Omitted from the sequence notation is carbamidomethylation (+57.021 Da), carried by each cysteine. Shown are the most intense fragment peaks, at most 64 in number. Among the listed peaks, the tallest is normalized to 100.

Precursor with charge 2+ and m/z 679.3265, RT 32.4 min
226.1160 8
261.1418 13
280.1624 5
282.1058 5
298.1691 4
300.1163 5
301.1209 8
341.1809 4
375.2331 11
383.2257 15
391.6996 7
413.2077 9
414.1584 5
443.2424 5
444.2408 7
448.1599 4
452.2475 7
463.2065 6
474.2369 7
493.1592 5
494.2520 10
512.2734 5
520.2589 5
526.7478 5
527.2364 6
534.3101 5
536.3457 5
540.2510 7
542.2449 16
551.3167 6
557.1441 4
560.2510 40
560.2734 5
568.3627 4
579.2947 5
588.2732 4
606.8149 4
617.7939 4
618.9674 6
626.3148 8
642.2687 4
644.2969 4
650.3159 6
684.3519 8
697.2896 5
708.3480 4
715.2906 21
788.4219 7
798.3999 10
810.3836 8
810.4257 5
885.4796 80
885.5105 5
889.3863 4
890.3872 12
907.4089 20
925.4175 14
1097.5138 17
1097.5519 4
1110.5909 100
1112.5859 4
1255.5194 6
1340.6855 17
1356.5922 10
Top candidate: TAPISVDNPSDLE 0.90
Elemental formula: C57H92N14O24 | Calculated monoisotopic mass: 1356.6409 Da | Mass error: -1.8 ppm | Explained intensity: 24% | Cleavages seen: 5 of 12 | Protein: 3-deoxy-manno-octulosonate cytidylyltransferase (CCNA_03029, A0A0H3CB80) | Location: 223-235 | Taxon: Caulobacter vibrioides | Neutral mass: 1356.638 Da | Order taken from the database: T1-I4, S5-D7, S10-D11, L12-E13
Fragment ions: 261.1418: y2 | 463.2065: y4 | 560.2510: y5 | 383.2257: b4 | 684.3519: b7 | 798.3999: b8 | 1097.5138: b11 | 542.2449: y5-H2O | 452.2475: b5-H2O | 551.3167: b6-H2O | 282.1058: PSD-H2O internal | 300.1163: PSD internal | 414.1584: DNPS internal | 626.3148: PISVDN internal

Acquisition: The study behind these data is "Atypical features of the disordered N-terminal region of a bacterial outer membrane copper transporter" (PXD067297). In terms of species, the sample is from Caulobacter vibrioides NA1000. Sample conditions: strain: NA1000; medium: PYE. Enzyme used for proteolysis: trypsin. Data acquired on timsTOF Pro.